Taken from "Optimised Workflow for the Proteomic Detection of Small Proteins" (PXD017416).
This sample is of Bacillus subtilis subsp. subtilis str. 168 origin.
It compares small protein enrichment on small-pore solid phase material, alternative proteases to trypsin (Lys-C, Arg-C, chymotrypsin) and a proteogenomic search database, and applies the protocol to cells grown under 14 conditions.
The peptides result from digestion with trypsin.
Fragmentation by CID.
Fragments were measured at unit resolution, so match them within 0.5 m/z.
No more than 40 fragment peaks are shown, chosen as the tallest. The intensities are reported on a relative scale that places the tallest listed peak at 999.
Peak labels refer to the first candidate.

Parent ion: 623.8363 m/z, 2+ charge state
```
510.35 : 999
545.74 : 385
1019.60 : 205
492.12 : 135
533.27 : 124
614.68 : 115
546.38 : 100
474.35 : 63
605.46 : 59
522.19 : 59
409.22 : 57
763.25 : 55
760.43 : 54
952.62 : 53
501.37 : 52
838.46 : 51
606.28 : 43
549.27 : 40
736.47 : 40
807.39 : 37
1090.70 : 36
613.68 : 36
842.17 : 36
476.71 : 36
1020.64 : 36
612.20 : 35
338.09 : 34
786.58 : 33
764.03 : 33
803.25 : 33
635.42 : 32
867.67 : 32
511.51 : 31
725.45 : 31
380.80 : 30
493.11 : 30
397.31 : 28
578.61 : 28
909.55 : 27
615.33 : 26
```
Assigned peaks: 338.09 = y2 +YR; 409.22 = y3 +A; 522.19 = y4 +L; 635.42 = y5 +L; 736.47 = y6 +T; 807.39 = y7 +A; 1019.60 = y9 +PD; 510.35 = y9++; 1090.70 = y10 +A; 545.74 = y10++; 612.20 = b7; 725.45 = b8 +L; 838.46 = b9 +L; 909.55 = b10 +A; 614.68 = parent-H2O++; 1020.64 = y9 13C
Candidate: GVAPDATLLAYR (high, 99%)
Elemental formula: C56H91N15O17 | Calculated monoisotopic mass: 1245.6717 Da | Matched intensity: 65% | Cleavages seen: 8 of 11 | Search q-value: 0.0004 | Source protein: Minor extracellular protease Vpr (vpr, P29141) | Observed mass: 1245.658 Da | Residues the ladder does not order: G1-V2, P4-D5, Y11-R12